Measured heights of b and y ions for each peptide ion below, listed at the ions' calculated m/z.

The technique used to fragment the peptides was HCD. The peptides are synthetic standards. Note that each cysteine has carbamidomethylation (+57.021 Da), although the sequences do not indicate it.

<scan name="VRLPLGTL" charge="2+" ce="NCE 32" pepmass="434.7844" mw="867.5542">
<ms2>
<ion mass_to_charge="132.102" h="62" assignment="y1"/>
<ion mass_to_charge="233.150" h="27" assignment="y2"/>
<ion mass_to_charge="233.660" h="6" assignment="b4 2+"/>
<ion mass_to_charge="256.177" h="22" assignment="b2"/>
<ion mass_to_charge="290.202" h="2" assignment="b5 2+"/>
<ion mass_to_charge="318.713" h="2" assignment="b6 2+"/>
<ion mass_to_charge="369.261" h="41" assignment="b3"/>
<ion mass_to_charge="385.250" h="3" assignment="y7 2+"/>
<ion mass_to_charge="466.314" h="6" assignment="b4"/>
<ion mass_to_charge="500.308" h="2" assignment="y5"/>
<ion mass_to_charge="579.398" h="79" assignment="b5"/>
<ion mass_to_charge="636.419" h="100" assignment="b6"/>
<ion mass_to_charge="737.467" h="44" assignment="b7"/>
<ion mass_to_charge="769.493" h="4" assignment="y7"/>
</ms2>
</scan>

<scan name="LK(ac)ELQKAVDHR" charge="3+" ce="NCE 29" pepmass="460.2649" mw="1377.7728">
<ms2>
<ion mass_to_charge="156.593" h="5" assignment="y2 2+"/>
<ion mass_to_charge="175.119" h="15" assignment="y1"/>
<ion mass_to_charge="214.106" h="4" assignment="y3 2+"/>
<ion mass_to_charge="263.640" h="12" assignment="y4 2+"/>
<ion mass_to_charge="284.197" h="4" assignment="b2"/>
<ion mass_to_charge="299.159" h="10" assignment="y5 2+"/>
<ion mass_to_charge="312.178" h="100" assignment="y2"/>
<ion mass_to_charge="363.206" h="3" assignment="y6 2+"/>
<ion mass_to_charge="391.742" h="6" assignment="b6 2+"/>
<ion mass_to_charge="413.239" h="11" assignment="b3"/>
<ion mass_to_charge="427.205" h="38" assignment="y3"/>
<ion mass_to_charge="427.261" h="3" assignment="b7 2+"/>
<ion mass_to_charge="526.273" h="36" assignment="y4"/>
<ion mass_to_charge="597.310" h="69" assignment="y5"/>
<ion mass_to_charge="633.352" h="37" assignment="y10 2+"/>
<ion mass_to_charge="725.405" h="22" assignment="y6"/>
<ion mass_to_charge="782.477" h="13" assignment="b6"/>
<ion mass_to_charge="853.514" h="11" assignment="b7"/>
</ms2>
</scan>

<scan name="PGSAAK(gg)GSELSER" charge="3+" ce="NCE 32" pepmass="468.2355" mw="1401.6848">
<ms2>
<ion mass_to_charge="155.081" h="10" assignment="b2"/>
<ion mass_to_charge="175.119" h="15" assignment="y1"/>
<ion mass_to_charge="242.114" h="15" assignment="b3"/>
<ion mass_to_charge="252.642" h="2" assignment="y4 2+"/>
<ion mass_to_charge="304.162" h="6" assignment="y2"/>
<ion mass_to_charge="313.151" h="19" assignment="b4"/>
<ion mass_to_charge="313.666" h="7" assignment="b6 2+"/>
<ion mass_to_charge="342.177" h="3" assignment="b7 2+"/>
<ion mass_to_charge="384.188" h="26" assignment="b5"/>
<ion mass_to_charge="385.693" h="1" assignment="b8 2+"/>
<ion mass_to_charge="391.194" h="50" assignment="y3"/>
<ion mass_to_charge="504.278" h="62" assignment="y4"/>
<ion mass_to_charge="510.259" h="7" assignment="y8 2+"/>
<ion mass_to_charge="545.778" h="14" assignment="y9 2+"/>
<ion mass_to_charge="581.297" h="11" assignment="y10 2+"/>
<ion mass_to_charge="624.813" h="3" assignment="y11 2+"/>
<ion mass_to_charge="626.326" h="6" assignment="b6"/>
<ion mass_to_charge="633.320" h="37" assignment="y5"/>
<ion mass_to_charge="653.323" h="2" assignment="y12 2+"/>
<ion mass_to_charge="683.347" h="3" assignment="b7"/>
<ion mass_to_charge="720.352" h="33" assignment="y6"/>
<ion mass_to_charge="770.379" h="2" assignment="b8"/>
<ion mass_to_charge="777.374" h="100" assignment="y7"/>
<ion mass_to_charge="899.422" h="4" assignment="b9"/>
<ion mass_to_charge="1019.512" h="5" assignment="y8"/>
<ion mass_to_charge="1090.549" h="4" assignment="y9"/>
<ion mass_to_charge="1161.586" h="2" assignment="y10"/>
</ms2>
</scan>

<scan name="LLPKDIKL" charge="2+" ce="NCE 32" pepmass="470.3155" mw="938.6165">
<ms2>
<ion mass_to_charge="132.102" h="13" assignment="y1"/>
<ion mass_to_charge="227.175" h="22" assignment="b2"/>
<ion mass_to_charge="260.197" h="17" assignment="y2"/>
<ion mass_to_charge="357.231" h="72" assignment="y6 2+"/>
<ion mass_to_charge="373.281" h="16" assignment="y3"/>
<ion mass_to_charge="413.773" h="12" assignment="y7 2+"/>
<ion mass_to_charge="488.308" h="12" assignment="y4"/>
<ion mass_to_charge="567.350" h="12" assignment="b5"/>
<ion mass_to_charge="616.403" h="10" assignment="y5"/>
<ion mass_to_charge="680.434" h="3" assignment="b6"/>
<ion mass_to_charge="713.456" h="100" assignment="y6"/>
<ion mass_to_charge="826.540" h="6" assignment="y7"/>
</ms2>
</scan>

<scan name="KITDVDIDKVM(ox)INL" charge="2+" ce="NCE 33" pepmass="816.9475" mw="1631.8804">
<ms2>
<ion mass_to_charge="132.102" h="8" assignment="y1"/>
<ion mass_to_charge="242.186" h="100" assignment="b2"/>
<ion mass_to_charge="246.145" h="85" assignment="y2"/>
<ion mass_to_charge="343.234" h="46" assignment="b3"/>
<ion mass_to_charge="359.229" h="23" assignment="y3"/>
<ion mass_to_charge="458.261" h="85" assignment="b4"/>
<ion mass_to_charge="506.264" h="23" assignment="y4"/>
<ion mass_to_charge="557.329" h="69" assignment="b5"/>
<ion mass_to_charge="564.319" h="15" assignment="b10 2+"/>
<ion mass_to_charge="637.837" h="38" assignment="b11 2+"/>
<ion mass_to_charge="672.356" h="77" assignment="b6"/>
<ion mass_to_charge="694.379" h="15" assignment="b12 2+"/>
<ion mass_to_charge="733.428" h="23" assignment="y6"/>
<ion mass_to_charge="751.400" h="15" assignment="b13 2+"/>
<ion mass_to_charge="785.440" h="100" assignment="b7"/>
<ion mass_to_charge="848.455" h="23" assignment="y7"/>
<ion mass_to_charge="900.467" h="54" assignment="b8"/>
<ion mass_to_charge="961.539" h="15" assignment="y8"/>
<ion mass_to_charge="1028.562" h="15" assignment="b9"/>
<ion mass_to_charge="1076.566" h="15" assignment="y9"/>
<ion mass_to_charge="1127.631" h="23" assignment="b10"/>
<ion mass_to_charge="1175.634" h="8" assignment="y10"/>
<ion mass_to_charge="1391.709" h="8" assignment="y12"/>
</ms2>
</scan>

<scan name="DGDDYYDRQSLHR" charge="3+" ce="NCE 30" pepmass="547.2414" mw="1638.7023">
<ms2>
<ion mass_to_charge="173.056" h="30" assignment="b2"/>
<ion mass_to_charge="175.119" h="16" assignment="y1"/>
<ion mass_to_charge="288.083" h="19" assignment="b3"/>
<ion mass_to_charge="312.178" h="7" assignment="y2"/>
<ion mass_to_charge="398.730" h="27" assignment="y6 2+"/>
<ion mass_to_charge="403.110" h="10" assignment="b4"/>
<ion mass_to_charge="425.262" h="6" assignment="y3"/>
<ion mass_to_charge="456.244" h="26" assignment="y7 2+"/>
<ion mass_to_charge="512.294" h="6" assignment="y4"/>
<ion mass_to_charge="537.776" h="90" assignment="y8 2+"/>
<ion mass_to_charge="566.173" h="2" assignment="b5"/>
<ion mass_to_charge="619.307" h="93" assignment="y9 2+"/>
<ion mass_to_charge="640.353" h="3" assignment="y5"/>
<ion mass_to_charge="676.821" h="100" assignment="y10 2+"/>
<ion mass_to_charge="734.334" h="74" assignment="y11 2+"/>
<ion mass_to_charge="762.845" h="26" assignment="y12 2+"/>
</ms2>
</scan>

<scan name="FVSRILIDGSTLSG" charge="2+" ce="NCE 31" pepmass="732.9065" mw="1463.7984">
<ms2>
<ion mass_to_charge="163.071" h="40" assignment="y2"/>
<ion mass_to_charge="247.144" h="21" assignment="b2"/>
<ion mass_to_charge="276.155" h="14" assignment="y3"/>
<ion mass_to_charge="472.782" h="7" assignment="b8 2+"/>
<ion mass_to_charge="490.277" h="9" assignment="b4"/>
<ion mass_to_charge="501.293" h="15" assignment="b9 2+"/>
<ion mass_to_charge="603.361" h="10" assignment="b5"/>
<ion mass_to_charge="716.445" h="37" assignment="b6"/>
<ion mass_to_charge="829.529" h="66" assignment="b7"/>
<ion mass_to_charge="944.556" h="48" assignment="b8"/>
<ion mass_to_charge="1001.578" h="30" assignment="b9"/>
<ion mass_to_charge="1088.610" h="33" assignment="b10"/>
<ion mass_to_charge="1189.658" h="100" assignment="b11"/>
<ion mass_to_charge="1218.669" h="11" assignment="y12"/>
<ion mass_to_charge="1302.742" h="9" assignment="b12"/>
</ms2>
</scan>

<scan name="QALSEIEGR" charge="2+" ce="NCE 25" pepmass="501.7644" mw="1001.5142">
<ms2>
<ion mass_to_charge="175.119" h="2" assignment="y1"/>
<ion mass_to_charge="200.103" h="29" assignment="b2"/>
<ion mass_to_charge="232.140" h="28" assignment="y2"/>
<ion mass_to_charge="313.187" h="20" assignment="b3"/>
<ion mass_to_charge="345.674" h="11" assignment="y6 2+"/>
<ion mass_to_charge="361.183" h="40" assignment="y3"/>
<ion mass_to_charge="400.219" h="2" assignment="b4"/>
<ion mass_to_charge="402.217" h="14" assignment="y7 2+"/>
<ion mass_to_charge="474.267" h="65" assignment="y4"/>
<ion mass_to_charge="529.262" h="1" assignment="b5"/>
<ion mass_to_charge="603.310" h="47" assignment="y5"/>
<ion mass_to_charge="690.342" h="100" assignment="y6"/>
<ion mass_to_charge="803.426" h="62" assignment="y7"/>
<ion mass_to_charge="874.463" h="11" assignment="y8"/>
</ms2>
</scan>